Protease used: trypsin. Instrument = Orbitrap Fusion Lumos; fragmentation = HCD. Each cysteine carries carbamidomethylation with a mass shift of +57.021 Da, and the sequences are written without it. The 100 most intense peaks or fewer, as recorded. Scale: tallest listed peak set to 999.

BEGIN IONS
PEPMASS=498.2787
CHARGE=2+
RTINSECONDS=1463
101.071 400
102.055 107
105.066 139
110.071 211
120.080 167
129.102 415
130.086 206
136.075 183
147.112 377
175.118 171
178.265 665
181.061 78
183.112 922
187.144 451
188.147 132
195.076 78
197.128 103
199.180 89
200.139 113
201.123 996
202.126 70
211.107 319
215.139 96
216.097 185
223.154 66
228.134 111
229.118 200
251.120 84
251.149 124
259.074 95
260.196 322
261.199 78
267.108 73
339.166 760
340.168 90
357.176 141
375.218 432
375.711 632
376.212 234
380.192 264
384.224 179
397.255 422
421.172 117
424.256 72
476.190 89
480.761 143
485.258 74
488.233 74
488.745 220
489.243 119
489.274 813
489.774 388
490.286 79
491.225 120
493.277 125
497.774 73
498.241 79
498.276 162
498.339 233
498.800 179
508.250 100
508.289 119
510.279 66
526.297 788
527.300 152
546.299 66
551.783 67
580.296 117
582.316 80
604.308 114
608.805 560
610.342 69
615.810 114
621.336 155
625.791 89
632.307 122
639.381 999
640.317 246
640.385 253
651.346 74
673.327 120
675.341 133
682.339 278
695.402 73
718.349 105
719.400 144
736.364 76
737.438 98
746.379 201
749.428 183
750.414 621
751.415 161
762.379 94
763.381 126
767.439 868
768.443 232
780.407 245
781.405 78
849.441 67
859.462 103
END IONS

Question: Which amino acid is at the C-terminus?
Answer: Lysine, i.e. K.

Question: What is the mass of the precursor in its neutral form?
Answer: 994.543 Da. Working: subtract the proton mass 1.00728 from the m/z, then multiply by 2.

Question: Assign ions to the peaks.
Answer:
Imm-Q: 101.071
a1: 102.055
Imm-H: 110.071
y1-H2O: 129.102
y1-NH3: 130.086
y1: 147.112
int. VQ-CO: 200.139
a2: 201.123
a2 iso1: 202.126
b2-H2O: 211.107
int. HI-CO: 223.154
int. VQ: 228.134
b2: 229.118
int. HI: 251.149
y2: 260.196
y2 iso1: 261.199
int. EH: 267.108
b3-H2O: 339.166
b3-H2O iso1: 340.168
b3: 357.176
y6-H2O++: 375.218
y6-NH3++: 375.711
y6-NH3++ iso1: 376.212
int. IEH: 380.192
y6++: 384.224
y3: 397.255
p-H2O++: 489.274
p-H2O++ iso1: 489.774
int. IEHI: 493.277
p++: 498.276
int. QIEH: 508.250
y4-H2O: 508.289
y4: 526.297
y4 iso1: 527.300
y5: 639.381
y5 iso1: 640.385
b6-H2O: 718.349
b6: 736.364
y6-H2O: 749.428
y6-NH3: 750.414
y6-NH3 iso1: 751.415
y6: 767.439
y6 iso1: 768.443
b7: 849.441

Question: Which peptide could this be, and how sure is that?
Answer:
* EVQIEHIK (0.99)

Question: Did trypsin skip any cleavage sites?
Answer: None.

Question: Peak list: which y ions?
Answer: y1, y2, y3, y4, y5 and y6.

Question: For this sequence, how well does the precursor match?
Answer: The calculated m/z is 498.2796, so the error is -1.9 ppm.

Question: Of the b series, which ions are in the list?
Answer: b2, b3, b6 and b7.